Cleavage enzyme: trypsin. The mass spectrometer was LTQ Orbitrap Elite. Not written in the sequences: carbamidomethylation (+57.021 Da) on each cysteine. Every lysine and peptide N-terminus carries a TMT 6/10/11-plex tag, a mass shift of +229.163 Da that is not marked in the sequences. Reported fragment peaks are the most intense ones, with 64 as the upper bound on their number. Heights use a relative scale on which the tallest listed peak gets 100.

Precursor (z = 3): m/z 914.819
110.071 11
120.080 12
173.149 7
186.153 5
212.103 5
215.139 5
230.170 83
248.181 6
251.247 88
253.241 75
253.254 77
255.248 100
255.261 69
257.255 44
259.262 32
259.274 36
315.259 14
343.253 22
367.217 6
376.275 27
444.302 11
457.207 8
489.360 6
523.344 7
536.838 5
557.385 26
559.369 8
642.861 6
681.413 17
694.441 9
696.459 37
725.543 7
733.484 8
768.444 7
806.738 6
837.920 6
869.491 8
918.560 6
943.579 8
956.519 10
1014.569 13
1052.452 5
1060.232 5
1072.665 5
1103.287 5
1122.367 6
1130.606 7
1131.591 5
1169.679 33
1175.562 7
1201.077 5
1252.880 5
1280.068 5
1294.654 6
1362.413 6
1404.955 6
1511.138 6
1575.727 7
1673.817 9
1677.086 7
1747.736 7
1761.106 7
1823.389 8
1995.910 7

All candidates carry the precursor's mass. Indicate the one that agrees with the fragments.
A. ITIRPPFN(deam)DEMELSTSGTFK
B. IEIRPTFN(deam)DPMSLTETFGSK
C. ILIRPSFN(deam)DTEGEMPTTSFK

A = ITIRPPFN(deam)DEMELSTSGTFK. Count the b and y ions that match: 12 for A, 3 for B and 3 for C.

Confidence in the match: 95%
Peak annotations: 230.170 [intact tag], 696.459 [b4-NH3], 1169.679 [b8], 376.275 [y1], 557.385 [b3], 343.253 [b1], 681.413 [y4], 315.259 [a1], 120.080 [imm. F], 444.302 [b2], 956.519 [y7], 1673.817 [b12], 457.207 [PPFN(deam) internal], 869.491 [y6], 523.344 [y2], 1175.562 [b19-NH3^2+], 768.444 [y5], 642.861 [b9^2+]